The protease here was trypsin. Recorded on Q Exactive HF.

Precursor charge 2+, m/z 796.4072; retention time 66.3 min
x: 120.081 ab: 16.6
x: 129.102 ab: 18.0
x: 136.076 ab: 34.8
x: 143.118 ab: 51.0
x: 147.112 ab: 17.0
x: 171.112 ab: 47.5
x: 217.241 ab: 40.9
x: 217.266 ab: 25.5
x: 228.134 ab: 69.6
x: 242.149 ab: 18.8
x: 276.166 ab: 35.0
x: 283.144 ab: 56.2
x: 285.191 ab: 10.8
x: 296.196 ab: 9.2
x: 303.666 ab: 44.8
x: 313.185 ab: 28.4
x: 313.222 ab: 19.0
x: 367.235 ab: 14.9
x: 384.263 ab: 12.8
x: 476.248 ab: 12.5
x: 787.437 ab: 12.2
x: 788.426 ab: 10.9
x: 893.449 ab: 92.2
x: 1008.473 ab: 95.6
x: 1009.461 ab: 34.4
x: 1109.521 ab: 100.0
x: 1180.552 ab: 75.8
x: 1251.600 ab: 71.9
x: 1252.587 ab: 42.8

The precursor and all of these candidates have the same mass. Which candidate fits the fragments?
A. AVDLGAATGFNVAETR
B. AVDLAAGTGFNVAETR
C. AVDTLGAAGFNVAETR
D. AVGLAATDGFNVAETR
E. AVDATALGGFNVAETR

Answer: D

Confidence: high, 99%
Annotated peaks: 120.081: immonium F | 143.118: a2 | 171.112: b2 | 228.134: b3 | 242.149: internal GLA | 276.166: y2 | 313.185: internal GLAA | 476.248: y4 | 893.449: y8 | 1008.473: y9 | 1109.521: y10 | 1180.552: y11 | 1251.600: y12